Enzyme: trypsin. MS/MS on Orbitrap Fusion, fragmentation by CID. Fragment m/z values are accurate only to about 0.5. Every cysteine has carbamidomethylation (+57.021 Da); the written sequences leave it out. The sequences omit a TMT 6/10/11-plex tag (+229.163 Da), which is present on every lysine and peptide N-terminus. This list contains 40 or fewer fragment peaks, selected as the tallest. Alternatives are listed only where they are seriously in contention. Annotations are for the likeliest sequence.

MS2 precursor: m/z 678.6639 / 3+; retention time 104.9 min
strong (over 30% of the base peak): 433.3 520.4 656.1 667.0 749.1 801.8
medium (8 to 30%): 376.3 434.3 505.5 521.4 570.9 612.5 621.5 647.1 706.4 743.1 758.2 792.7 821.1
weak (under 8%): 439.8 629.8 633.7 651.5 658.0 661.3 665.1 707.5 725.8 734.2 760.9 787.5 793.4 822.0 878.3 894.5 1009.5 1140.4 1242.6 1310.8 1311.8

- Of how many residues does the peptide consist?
  14 residues in total.

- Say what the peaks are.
  376.3: y1, 433.3: y2, 434.3: y2 13C, 439.8: b6++, 505.5: b7++, 520.4: y3, 521.4: y3 13C, 570.9: b8++, 612.5: b9-H2O++, 621.5: b9++, 656.1: b10-H2O++, 706.4: y4, 707.5: y4 13C, 749.1: b11-H2O++, 758.2: b11++, 792.7: b12-H2O++, 801.8: b12++, 821.1: b13-H2O++, 878.3: b6, 894.5: y6, 1009.5: b7, 1140.4: b8

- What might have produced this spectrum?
  * VASM[+15.9949]EDMMTSWSGK - 0.95